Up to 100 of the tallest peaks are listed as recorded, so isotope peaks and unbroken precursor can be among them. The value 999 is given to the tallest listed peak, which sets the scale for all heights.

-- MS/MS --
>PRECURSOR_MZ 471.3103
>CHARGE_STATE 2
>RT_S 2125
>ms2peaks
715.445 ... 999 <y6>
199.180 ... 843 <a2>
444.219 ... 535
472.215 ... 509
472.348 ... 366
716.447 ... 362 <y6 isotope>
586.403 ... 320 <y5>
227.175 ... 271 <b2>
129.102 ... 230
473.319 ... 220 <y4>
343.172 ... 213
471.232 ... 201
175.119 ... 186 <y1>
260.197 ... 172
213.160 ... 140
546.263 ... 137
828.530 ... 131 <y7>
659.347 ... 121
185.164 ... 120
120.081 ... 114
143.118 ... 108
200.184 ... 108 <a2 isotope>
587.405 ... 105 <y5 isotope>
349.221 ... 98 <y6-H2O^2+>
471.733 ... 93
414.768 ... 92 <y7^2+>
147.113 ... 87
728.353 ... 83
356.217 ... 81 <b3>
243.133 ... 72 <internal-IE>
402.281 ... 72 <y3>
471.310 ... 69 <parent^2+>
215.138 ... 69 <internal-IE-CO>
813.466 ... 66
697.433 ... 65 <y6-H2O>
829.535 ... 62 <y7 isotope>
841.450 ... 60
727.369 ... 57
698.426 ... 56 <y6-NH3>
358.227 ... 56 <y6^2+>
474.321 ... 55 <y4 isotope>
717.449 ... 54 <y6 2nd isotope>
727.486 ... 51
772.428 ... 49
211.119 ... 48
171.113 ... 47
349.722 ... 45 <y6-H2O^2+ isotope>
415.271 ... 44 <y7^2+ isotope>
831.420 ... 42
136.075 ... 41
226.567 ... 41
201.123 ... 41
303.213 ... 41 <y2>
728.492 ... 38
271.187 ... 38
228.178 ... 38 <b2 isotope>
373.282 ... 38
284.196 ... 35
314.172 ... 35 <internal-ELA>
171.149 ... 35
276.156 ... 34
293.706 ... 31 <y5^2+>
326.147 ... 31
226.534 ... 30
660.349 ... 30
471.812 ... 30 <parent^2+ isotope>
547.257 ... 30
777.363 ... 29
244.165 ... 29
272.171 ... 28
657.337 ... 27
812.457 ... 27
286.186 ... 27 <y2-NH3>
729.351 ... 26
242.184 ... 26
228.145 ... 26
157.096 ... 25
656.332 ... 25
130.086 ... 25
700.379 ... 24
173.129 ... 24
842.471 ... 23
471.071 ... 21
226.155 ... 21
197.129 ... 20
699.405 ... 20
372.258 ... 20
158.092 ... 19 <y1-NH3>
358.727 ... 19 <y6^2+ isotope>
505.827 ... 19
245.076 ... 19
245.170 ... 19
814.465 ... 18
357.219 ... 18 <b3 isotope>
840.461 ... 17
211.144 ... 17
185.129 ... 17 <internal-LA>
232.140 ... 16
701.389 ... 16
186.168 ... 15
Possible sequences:
* LIELAVKR (50%)
* IIELAVKR (50%)
Probable second peptide in the scan: GIIIGQEGR, 2+, precursor 471.77. Ions: b2 171.113, y2 232.140, b3 284.196, y5 546.263, y6 659.347, y7 772.428

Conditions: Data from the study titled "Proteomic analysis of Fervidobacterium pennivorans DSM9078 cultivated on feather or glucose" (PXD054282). Taxon: Fervidobacterium pennivorans DSM 9078. The proteins underwent trypsin digestion. Measurements were performed with Orbitrap Exploris 480 as the instrument.